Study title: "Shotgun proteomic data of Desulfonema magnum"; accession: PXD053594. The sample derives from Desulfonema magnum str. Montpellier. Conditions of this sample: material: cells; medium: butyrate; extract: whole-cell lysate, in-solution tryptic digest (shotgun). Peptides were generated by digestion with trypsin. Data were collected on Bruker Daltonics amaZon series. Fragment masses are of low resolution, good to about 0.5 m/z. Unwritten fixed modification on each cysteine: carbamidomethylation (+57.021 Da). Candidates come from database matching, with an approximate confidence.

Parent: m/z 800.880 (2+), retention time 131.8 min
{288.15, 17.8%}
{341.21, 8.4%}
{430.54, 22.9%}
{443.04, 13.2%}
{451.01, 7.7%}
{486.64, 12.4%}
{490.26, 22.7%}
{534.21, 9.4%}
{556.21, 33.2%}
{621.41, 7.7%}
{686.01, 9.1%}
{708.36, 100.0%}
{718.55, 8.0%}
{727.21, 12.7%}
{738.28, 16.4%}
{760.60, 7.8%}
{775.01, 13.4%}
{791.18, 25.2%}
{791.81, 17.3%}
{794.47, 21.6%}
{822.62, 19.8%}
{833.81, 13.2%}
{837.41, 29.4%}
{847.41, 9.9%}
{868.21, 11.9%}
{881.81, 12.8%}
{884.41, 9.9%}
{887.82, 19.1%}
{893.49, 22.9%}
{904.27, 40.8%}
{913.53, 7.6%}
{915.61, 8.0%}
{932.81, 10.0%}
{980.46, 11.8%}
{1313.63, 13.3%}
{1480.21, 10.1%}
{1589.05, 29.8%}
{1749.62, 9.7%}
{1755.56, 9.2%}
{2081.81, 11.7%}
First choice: YGMVDEVVSMSDIR
Assignment confidence: strong, 90%
Molecular formula: C67H109N17O24S2
Calculated monoisotopic mass: 1599.7273 Da
Matched intensity: 35%
Bond coverage: 6 of 13
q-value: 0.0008
Precursor neutral mass: 1599.745 Da
Order taken from the database: Y1-V4, D5-V7, S11-D12, I13-R14
Ions assigned: 708.36 -> y6, 893.49 -> b8, 490.26 -> y4, 794.47 -> b7, 288.15 -> y2, 791.81 -> prec-H2O^2, 1313.63 -> b12, 980.46 -> b9, 451.01 -> b4, 621.41 -> y5